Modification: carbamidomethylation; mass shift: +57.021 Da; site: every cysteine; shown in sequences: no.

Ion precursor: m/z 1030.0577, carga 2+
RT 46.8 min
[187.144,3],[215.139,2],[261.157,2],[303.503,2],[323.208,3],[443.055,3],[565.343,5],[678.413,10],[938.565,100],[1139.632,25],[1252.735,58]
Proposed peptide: TLNSDYILSNPPKEILNK
P(correct): 90%
Mods: none | Precursor error: +0.5 ppm | Matched intensity: 90% | Backbone bonds with an ion: 5 of 17 | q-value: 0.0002 | Protein match: Small ribosomal subunit protein uS2c (rps2, A0A218N8X3) | Protein positions: 610-627 | Organism: Chlamydomonas reinhardtii | Measured neutral mass: 2058.101 Da
Peak annotations: 938.565 = y(8) | 1252.735 = y(11) | 1139.632 = y(10) | 187.144 = a(2) | 323.208 = internal PPK | 215.139 = b(2) | 261.157 = y(2)

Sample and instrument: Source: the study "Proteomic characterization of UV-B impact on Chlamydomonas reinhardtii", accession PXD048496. organism=Chlamydomonas reinhardtii. The sample: material: cells, membrane-enriched pellet; treatment: UV-B; time: 16 h; medium: High Salt Medium. The peptides come from proteins digested with trypsin. What were the spectra measured on? Q Exactive HF.